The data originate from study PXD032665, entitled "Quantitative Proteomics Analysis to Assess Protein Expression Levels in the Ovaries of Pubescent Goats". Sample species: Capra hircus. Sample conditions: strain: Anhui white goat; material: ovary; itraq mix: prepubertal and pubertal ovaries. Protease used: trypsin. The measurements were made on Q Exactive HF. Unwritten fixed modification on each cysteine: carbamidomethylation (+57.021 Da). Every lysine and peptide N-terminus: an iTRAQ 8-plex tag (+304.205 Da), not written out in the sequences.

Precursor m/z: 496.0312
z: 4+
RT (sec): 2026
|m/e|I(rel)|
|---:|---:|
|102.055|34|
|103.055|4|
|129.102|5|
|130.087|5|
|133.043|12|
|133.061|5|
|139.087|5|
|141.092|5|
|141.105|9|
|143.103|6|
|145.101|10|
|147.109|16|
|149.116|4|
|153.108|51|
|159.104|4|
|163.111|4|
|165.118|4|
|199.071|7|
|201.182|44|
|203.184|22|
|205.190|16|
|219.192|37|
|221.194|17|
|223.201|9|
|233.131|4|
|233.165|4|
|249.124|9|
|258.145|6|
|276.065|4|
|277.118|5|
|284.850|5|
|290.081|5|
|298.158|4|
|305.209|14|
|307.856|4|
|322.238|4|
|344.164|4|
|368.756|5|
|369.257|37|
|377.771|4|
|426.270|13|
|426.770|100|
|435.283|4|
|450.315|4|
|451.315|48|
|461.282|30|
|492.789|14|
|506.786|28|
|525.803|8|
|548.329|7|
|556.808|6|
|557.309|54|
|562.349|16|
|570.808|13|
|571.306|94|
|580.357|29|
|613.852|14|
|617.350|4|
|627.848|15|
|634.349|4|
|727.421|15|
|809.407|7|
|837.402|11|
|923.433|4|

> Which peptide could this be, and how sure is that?
KN(+0.98)CELFEK [99%]

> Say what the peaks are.
y1+: 451.315
y2+: 580.357
y3+: 727.421
b1++: 369.257
b2++: 426.770
b3++: 506.786
b4++: 571.306
b5++: 627.848
y2-H2O+: 562.349
imm. E: 102.055
imm. C(cam): 133.043
cleaved tag: 305.209

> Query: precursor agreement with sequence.
Since the calculated m/z is 496.0352, the error works out to -8.1 ppm.

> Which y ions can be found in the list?
y1, y2 and y3.

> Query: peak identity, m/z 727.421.
m/z: 727.421 | Ion: y3+ | Description: the last 3 residues (FEK), charge 1+